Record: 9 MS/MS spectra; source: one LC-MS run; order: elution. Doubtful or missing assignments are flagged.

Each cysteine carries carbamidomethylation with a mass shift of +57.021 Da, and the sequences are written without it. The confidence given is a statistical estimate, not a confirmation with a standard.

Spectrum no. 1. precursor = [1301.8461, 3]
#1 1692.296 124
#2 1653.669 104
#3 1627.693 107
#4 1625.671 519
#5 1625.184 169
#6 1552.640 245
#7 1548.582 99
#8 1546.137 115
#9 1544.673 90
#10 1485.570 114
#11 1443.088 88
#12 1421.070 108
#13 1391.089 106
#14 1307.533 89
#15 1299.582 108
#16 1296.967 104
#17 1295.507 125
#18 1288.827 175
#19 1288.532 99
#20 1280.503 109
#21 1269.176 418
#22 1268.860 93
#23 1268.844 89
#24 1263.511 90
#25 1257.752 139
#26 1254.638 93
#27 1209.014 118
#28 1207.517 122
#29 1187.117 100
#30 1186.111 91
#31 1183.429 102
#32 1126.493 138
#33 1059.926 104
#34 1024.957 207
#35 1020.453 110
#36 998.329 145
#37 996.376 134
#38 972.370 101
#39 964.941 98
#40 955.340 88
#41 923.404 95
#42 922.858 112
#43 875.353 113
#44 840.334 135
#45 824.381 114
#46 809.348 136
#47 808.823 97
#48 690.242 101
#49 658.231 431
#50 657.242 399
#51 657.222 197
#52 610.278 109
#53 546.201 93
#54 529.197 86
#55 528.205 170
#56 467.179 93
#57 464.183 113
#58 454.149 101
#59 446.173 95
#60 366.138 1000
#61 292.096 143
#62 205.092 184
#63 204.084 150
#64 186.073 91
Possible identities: {"GGTM[Oxidation]TDLDEQEDESMETTGKDEDENSTGNKGEQT[Phospho]K via the M+1 peak": "less likely", "GGTM[Oxidation]TDLDEQEDESMETTGKDEDENS[Phospho]TGNKGEQTK via the M+1 peak": "less likely"}
Same sequence; the site is what is uncertain.
Interpreted peaks (first sequence):
| m/z | ion |
|---|---|
| 808.823 | y(14) 2+ |
| 1059.926 | y(19) 2+ |
| 1548.582 | y(27) 2+ |
| 464.183 | b(5) |
| 923.404 | y(8)-H2O |
| 1653.669 | y(29)-H2O 2+ |
| 446.173 | b(5)-H2O |
| 1268.860 | prec-H3PO4 3+ |
| 1295.507 | prec-H2O 3+ |

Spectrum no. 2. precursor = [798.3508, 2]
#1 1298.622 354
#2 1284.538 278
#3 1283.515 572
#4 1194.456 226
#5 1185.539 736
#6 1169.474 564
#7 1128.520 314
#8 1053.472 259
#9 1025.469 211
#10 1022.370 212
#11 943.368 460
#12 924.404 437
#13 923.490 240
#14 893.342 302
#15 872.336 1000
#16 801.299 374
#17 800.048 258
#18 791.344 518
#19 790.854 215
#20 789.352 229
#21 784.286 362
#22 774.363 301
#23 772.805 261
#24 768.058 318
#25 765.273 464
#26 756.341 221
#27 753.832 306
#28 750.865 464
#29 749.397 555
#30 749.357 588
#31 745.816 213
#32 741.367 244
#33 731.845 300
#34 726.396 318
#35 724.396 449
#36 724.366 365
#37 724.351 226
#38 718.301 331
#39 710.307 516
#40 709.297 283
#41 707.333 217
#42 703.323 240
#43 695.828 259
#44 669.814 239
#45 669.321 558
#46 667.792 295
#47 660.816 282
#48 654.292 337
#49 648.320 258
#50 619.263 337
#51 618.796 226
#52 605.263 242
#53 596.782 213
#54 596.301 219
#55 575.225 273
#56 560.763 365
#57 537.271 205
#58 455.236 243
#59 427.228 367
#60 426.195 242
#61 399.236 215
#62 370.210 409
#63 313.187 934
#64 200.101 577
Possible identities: {"AQLGGPEAAKS[Phospho]DETAA": "highly likely", "AQLGGPEAAKSDET[Phospho]AA": "less likely"}
Same sequence; the site is what is uncertain.
Interpreted peaks (first sequence):
| m/z | ion |
|---|---|
| 801.299 | y(7) |
| 872.336 | y(8) |
| 943.368 | y(9) |
| 1169.474 | y(11) |
| 1283.515 | y(13) |
| 200.101 | b(2) |
| 313.187 | b(3) |
| 370.210 | b(4) |
| 427.228 | b(5) |
| 724.366 | b(8) |
| 923.490 | b(10) |
| 667.792 | b(13) 2+ |
| 718.301 | b(14) 2+ |
| 753.832 | b(15) 2+ |
| 575.225 | y(6)-H3PO4 |
| 703.323 | y(7)-H3PO4 |
| 784.286 | y(7)-NH3 |
| 774.363 | y(8)-H3PO4 |
| 1128.520 | y(12)-H3PO4 |
| 1185.539 | y(13)-H3PO4 |
| 1298.622 | y(14)-H3PO4 |
| 707.333 | b(8)-NH3 |
| 618.796 | b(13)-H3PO4 2+ |
| 669.321 | b(14)-H3PO4 2+ |
| 709.297 | b(14)-H2O 2+ |
| 399.236 | a(5) |
| 749.357 | prec-H3PO4 2+ |
| 789.352 | prec-H2O 2+ |

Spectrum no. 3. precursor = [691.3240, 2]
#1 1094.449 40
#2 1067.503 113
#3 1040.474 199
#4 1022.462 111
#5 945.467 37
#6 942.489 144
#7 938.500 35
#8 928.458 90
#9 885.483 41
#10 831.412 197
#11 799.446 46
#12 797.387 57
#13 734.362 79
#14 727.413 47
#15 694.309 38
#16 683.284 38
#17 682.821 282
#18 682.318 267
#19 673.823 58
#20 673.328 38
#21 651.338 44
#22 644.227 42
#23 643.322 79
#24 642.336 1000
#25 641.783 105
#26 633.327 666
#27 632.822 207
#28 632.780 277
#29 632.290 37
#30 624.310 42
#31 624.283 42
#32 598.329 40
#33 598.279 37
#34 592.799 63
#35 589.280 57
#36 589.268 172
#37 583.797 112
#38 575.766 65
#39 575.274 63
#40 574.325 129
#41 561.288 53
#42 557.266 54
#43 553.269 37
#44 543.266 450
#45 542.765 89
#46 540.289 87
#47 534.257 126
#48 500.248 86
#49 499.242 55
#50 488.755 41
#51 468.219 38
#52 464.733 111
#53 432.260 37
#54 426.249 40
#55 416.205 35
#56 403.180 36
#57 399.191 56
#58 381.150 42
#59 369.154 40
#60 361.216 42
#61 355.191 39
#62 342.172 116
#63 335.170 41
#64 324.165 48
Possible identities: {"RLS[Phospho]STSLASGHSV": "less likely", "RLSS[Phospho]TSLASGHSV": "less likely", "RLSSTS[Phospho]LASGHSV": "less likely", "RLSST[Phospho]SLASGHSV": "less likely"}
Same sequence; the site is what is uncertain.
Interpreted peaks (first sequence):
| m/z | ion |
|---|---|
| 342.172 | y(3) |
| 399.191 | y(4) |
| 557.266 | y(6) |
| 945.467 | y(10) |
| 1040.474 | b(10) |
| 589.268 | b(11) 2+ |
| 632.780 | b(12) 2+ |
| 324.165 | y(3)-H2O |
| 468.219 | y(5)-H2O |
| 1094.449 | y(11)-H2O |
| 426.249 | b(4)-H3PO4 |
| 727.413 | b(7)-H3PO4 |
| 885.483 | b(9)-H3PO4 |
| 942.489 | b(10)-H3PO4 |
| 1022.462 | b(10)-H2O |
| 540.289 | b(11)-H3PO4 2+ |
| 583.797 | b(12)-H3PO4 2+ |
| 624.283 | b(12)-NH3 2+ |
| 642.336 | prec-H3PO4 2+ |
| 682.318 | prec-H2O 2+ |
| 682.821 | prec-NH3 2+ |

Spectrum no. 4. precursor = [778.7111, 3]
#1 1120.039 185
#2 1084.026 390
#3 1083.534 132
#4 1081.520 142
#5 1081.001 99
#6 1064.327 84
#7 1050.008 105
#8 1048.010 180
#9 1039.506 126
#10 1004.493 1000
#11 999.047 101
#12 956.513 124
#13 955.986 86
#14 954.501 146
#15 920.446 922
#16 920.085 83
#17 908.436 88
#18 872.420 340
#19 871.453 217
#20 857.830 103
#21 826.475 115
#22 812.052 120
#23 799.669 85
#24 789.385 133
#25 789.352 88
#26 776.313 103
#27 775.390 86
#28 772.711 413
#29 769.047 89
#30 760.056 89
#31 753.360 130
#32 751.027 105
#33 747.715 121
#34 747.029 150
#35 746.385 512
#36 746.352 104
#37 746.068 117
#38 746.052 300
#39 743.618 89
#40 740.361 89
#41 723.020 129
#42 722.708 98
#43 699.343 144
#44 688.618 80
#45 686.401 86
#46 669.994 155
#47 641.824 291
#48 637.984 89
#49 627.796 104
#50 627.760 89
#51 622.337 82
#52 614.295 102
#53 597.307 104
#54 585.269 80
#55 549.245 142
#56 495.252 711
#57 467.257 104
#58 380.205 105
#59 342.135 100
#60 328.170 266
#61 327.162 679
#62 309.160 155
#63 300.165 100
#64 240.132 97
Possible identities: {"PAASPAPPPSRPSS[Phospho]PVHVAFER": "about even", "PAASPAPPPS[Phospho]RPSSPVHVAFER": "less likely", "PAASPAPPPSRPS[Phospho]SPVHVAFER": "less likely"}
Same sequence; the site is what is uncertain.
Interpreted peaks (first sequence):
| m/z | ion |
|---|---|
| 954.501 | y(8) |
| 920.446 | y(16) 2+ |
| 955.986 | y(17) 2+ |
| 1004.493 | y(18) 2+ |
| 1048.010 | y(19) 2+ |
| 1083.534 | y(20) 2+ |
| 240.132 | b(3) |
| 327.162 | b(4) |
| 495.252 | b(6) |
| 871.453 | y(16)-H3PO4 2+ |
| 1039.506 | y(19)-NH3 2+ |
| 309.160 | b(4)-H2O |
| 641.824 | b(14)-H3PO4 2+ |
| 467.257 | a(6) |
| 746.052 | prec-H3PO4 3+ |
| 772.711 | prec-H2O 3+ |
| 746.385 | prec-H3PO4 3+ iso1 |

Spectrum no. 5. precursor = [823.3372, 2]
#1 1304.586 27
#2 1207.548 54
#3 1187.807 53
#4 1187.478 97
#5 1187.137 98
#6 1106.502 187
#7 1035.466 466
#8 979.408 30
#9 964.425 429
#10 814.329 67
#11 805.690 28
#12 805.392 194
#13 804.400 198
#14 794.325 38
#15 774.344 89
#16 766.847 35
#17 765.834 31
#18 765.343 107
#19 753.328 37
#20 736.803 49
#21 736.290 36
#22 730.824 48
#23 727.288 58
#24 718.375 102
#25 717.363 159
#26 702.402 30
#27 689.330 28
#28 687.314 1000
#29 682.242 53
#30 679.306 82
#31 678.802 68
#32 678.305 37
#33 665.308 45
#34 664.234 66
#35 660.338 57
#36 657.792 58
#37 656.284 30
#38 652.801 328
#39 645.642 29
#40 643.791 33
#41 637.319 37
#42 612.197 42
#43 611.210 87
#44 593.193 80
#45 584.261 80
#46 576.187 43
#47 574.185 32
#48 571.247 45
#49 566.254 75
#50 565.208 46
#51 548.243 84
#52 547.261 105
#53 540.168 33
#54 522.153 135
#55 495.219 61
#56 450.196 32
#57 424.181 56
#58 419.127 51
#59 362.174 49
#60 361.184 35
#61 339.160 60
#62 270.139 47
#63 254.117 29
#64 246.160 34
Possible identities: {"SSS[Phospho]PTAACSGLWDAR": "almost certain"}
Interpreted peaks:
| m/z | ion |
|---|---|
| 246.160 | y(2) |
| 361.184 | y(3) |
| 547.261 | y(4) |
| 660.338 | y(5) |
| 717.363 | y(6) |
| 804.400 | y(7) |
| 964.425 | y(8) |
| 1035.466 | y(9) |
| 1106.502 | y(10) |
| 1207.548 | y(11) |
| 1304.586 | y(12) |
| 652.801 | y(12) 2+ |
| 540.168 | b(5) |
| 611.210 | b(6) |
| 682.242 | b(7) |
| 643.791 | y(12)-H2O 2+ |
| 687.314 | y(13)-H3PO4 2+ |
| 727.288 | y(13)-H2O 2+ |
| 730.824 | y(14)-H3PO4 2+ |
| 522.153 | b(5)-H2O |
| 593.193 | b(6)-H2O |
| 584.261 | b(7)-H3PO4 |
| 664.234 | b(7)-H2O |
| 774.344 | prec-H3PO4 2+ |
| 814.329 | prec-H2O 2+ |

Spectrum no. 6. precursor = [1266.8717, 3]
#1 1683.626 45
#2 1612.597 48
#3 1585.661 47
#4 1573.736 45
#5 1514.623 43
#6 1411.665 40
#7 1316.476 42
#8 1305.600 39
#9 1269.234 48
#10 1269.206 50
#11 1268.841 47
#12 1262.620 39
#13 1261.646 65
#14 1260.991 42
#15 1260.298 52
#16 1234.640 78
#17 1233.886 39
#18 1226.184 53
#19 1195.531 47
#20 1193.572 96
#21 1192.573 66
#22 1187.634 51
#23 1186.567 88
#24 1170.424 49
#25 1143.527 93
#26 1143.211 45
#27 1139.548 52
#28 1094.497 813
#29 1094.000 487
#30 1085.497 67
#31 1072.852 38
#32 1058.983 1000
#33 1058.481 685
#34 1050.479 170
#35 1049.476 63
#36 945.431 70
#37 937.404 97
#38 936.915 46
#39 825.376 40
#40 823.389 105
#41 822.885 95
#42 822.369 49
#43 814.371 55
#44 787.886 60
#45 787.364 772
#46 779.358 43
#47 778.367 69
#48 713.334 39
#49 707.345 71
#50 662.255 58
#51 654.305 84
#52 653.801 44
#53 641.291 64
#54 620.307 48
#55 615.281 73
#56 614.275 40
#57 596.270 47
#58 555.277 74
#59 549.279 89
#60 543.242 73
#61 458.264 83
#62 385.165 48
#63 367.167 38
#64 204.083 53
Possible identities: {"LAS[Phospho]PS[Phospho]GSTS[Phospho]SGLEVVAPEGTSAPGGGPGTLDDSATICR": "less likely", "LAS[Phospho]PS[Phospho]GSTSS[Phospho]GLEVVAPEGTSAPGGGPGTLDDSATICR": "less likely", "LAS[Phospho]PSGS[Phospho]TSS[Phospho]GLEVVAPEGTSAPGGGPGTLDDSATICR": "less likely", "LAS[Phospho]PSGS[Phospho]TS[Phospho]SGLEVVAPEGTSAPGGGPGTLDDSATICR": "less likely"}
Same sequence; the site is what is uncertain.
Interpreted peaks (first sequence):
| m/z | ion |
|---|---|
| 549.279 | y(4) |
| 620.307 | y(5) |
| 707.345 | y(6) |
| 822.369 | y(7) |
| 937.404 | y(8) |
| 1050.479 | y(9) |
| 1305.600 | y(12) |
| 1573.736 | y(16) |
| 787.364 | y(16) 2+ |
| 822.885 | y(17) 2+ |
| 945.431 | y(20) 2+ |
| 1058.481 | y(22) 2+ |
| 1094.000 | y(23) 2+ |
| 1143.527 | y(24) 2+ |
| 1612.597 | b(15) |
| 1683.626 | b(16) |
| 596.270 | y(11)-NH3 2+ |
| 778.367 | y(16)-H2O 2+ |
| 814.371 | y(17)-NH3 2+ |
| 936.915 | y(20)-NH3 2+ |
| 1049.476 | y(22)-H2O 2+ |
| 1085.497 | y(23)-NH3 2+ |
| 662.255 | b(7)-H3PO4 |
| 1316.476 | b(13)-H3PO4 |
| 1514.623 | b(15)-H3PO4 |
| 1585.661 | b(16)-H3PO4 |
| 543.242 | PEGTSA internal |
| 823.389 | y(17) 2+ iso1 |
| 1058.983 | y(22) 2+ iso1 |
| 1094.497 | y(23) 2+ iso1 |

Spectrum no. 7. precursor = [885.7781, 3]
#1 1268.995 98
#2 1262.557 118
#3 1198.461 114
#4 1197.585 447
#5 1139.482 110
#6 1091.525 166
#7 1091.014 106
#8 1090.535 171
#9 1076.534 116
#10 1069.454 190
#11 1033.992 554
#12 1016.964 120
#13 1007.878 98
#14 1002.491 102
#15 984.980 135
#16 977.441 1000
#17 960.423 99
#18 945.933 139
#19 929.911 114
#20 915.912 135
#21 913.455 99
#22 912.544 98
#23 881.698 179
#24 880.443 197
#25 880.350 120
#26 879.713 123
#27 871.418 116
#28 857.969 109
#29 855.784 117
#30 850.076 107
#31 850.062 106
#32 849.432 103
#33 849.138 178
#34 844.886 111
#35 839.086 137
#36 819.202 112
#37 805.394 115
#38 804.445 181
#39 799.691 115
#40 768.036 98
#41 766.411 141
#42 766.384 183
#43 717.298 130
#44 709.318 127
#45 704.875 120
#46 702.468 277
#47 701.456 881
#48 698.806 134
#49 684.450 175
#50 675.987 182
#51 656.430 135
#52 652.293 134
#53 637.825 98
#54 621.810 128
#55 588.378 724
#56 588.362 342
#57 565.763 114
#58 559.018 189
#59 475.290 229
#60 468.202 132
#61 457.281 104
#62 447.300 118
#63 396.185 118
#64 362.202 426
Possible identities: {"FITLLLPGGAQTAVRPGS[Phospho]PSTSTM[Oxidation]R via the M+1 peak": "less likely", "FITLLLPGGAQTAVRPGSPS[Phospho]TSTM[Oxidation]R via the M+1 peak": "less likely", "FITLLLPGGAQTAVRPGSPSTS[Phospho]TM[Oxidation]R via the M+1 peak": "less likely", "FITLLLPGGAQTAVRPGSPST[Phospho]STM[Oxidation]R via the M+1 peak": "less likely"}
Same sequence; the site is what is uncertain.
Interpreted peaks (first sequence):
| m/z | ion |
|---|---|
| 977.441 | y(19) 2+ |
| 1033.992 | y(20) 2+ |
| 1090.535 | y(21) 2+ |
| 1197.585 | y(23) 2+ |
| 362.202 | b(3) |
| 475.290 | b(4) |
| 588.378 | b(5) |
| 701.456 | b(6) |
| 912.544 | b(9) |
| 984.980 | y(20)-H3PO4 2+ |
| 457.281 | b(4)-H2O |

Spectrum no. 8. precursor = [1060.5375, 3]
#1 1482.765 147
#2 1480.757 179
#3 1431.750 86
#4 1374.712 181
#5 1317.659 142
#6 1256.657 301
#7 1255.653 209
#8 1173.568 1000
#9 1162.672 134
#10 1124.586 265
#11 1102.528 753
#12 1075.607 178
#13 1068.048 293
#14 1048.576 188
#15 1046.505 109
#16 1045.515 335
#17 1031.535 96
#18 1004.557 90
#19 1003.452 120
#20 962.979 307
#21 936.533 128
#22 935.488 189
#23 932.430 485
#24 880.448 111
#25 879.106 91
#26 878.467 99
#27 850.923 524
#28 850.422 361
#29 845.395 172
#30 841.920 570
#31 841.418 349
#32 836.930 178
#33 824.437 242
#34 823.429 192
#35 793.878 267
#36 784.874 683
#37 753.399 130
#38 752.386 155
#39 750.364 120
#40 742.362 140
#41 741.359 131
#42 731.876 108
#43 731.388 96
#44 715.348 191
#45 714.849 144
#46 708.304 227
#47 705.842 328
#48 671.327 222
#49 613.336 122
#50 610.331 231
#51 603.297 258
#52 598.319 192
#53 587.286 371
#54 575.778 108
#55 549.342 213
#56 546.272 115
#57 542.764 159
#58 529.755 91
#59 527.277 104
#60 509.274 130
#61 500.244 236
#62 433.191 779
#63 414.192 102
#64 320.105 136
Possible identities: {"IRPSSS[Phospho]PPTVAPASASLPQPILSNQGILGDE": "more likely than not", "IRPS[Phospho]SSPPTVAPASASLPQPILSNQGILGDE": "less likely", "IRPSS[Phospho]SPPTVAPASASLPQPILSNQGILGDE": "less likely"}
Same sequence; the site is what is uncertain.
Interpreted peaks (first sequence):
| m/z | ion |
|---|---|
| 320.105 | y(3) |
| 433.191 | y(4) |
| 546.272 | y(5) |
| 603.297 | y(6) |
| 845.395 | y(8) |
| 932.430 | y(9) |
| 1045.515 | y(10) |
| 1255.653 | y(12) |
| 1480.757 | y(14) |
| 708.304 | b(6) |
| 1003.452 | b(9) |
| 1102.528 | b(10) |
| 1173.568 | b(11) |
| 587.286 | b(11) 2+ |
| 671.327 | b(13) 2+ |
| 714.849 | b(14) 2+ |
| 750.364 | b(15) 2+ |
| 793.878 | b(16) 2+ |
| 850.422 | b(17) 2+ |
| 962.979 | b(19) 2+ |
| 1068.048 | b(21) 2+ |
| 1124.586 | b(22) 2+ |
| 1317.659 | b(26) 2+ |
| 610.331 | b(6)-H3PO4 |
| 1004.557 | b(10)-H3PO4 |
| 542.764 | b(10)-H2O 2+ |
| 705.842 | b(14)-H2O 2+ |
| 741.359 | b(15)-H2O 2+ |
| 784.874 | b(16)-H2O 2+ |
| 841.418 | b(17)-H2O 2+ |
| 841.920 | b(17)-NH3 2+ |
| 527.277 | PASASL internal |
| 715.348 | b(14) 2+ iso1 |
| 850.923 | b(17) 2+ iso1 |
| 1256.657 | y(12) iso1 |

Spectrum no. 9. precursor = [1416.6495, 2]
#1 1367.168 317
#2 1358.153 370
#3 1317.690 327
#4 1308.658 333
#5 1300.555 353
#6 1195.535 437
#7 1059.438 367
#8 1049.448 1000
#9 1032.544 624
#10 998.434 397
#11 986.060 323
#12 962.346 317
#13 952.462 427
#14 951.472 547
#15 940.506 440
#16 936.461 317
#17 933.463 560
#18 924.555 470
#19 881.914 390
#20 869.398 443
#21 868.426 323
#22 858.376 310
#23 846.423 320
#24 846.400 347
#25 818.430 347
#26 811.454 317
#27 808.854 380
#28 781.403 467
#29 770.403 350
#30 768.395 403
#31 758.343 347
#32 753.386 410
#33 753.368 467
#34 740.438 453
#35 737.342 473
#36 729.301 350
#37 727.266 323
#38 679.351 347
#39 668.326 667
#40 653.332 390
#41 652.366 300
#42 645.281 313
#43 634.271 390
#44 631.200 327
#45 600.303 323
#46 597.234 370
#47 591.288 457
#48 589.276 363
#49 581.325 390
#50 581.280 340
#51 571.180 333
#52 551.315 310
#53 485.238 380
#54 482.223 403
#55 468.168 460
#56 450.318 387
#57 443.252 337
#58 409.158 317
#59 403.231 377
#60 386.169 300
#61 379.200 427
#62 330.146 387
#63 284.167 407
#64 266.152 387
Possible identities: {"S[Phospho]PVSESVSPVVPDYLPTENGDFLSSK via the M+2 peak": "less likely", "SPVSESVS[Phospho]PVVPDYLPTEN[Deamidated]GDFLSSK via the M+1 peak": "less likely"}
Interpreted peaks (first sequence):
| m/z | ion |
|---|---|
| 581.325 | y(5) |
| 753.386 | y(7) |
| 1049.448 | b(10) |
| 266.152 | b(3)-H3PO4 |
| 482.223 | b(5)-H3PO4 |
| 668.326 | b(7)-H3PO4 |
| 951.472 | b(10)-H3PO4 |

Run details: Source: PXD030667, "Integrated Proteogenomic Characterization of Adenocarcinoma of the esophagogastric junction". The material is from Homo sapiens. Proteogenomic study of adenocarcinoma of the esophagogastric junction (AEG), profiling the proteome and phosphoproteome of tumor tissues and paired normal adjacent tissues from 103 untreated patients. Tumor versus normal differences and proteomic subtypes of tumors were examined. Digestion: trypsin. Note that the instrument was autoflex.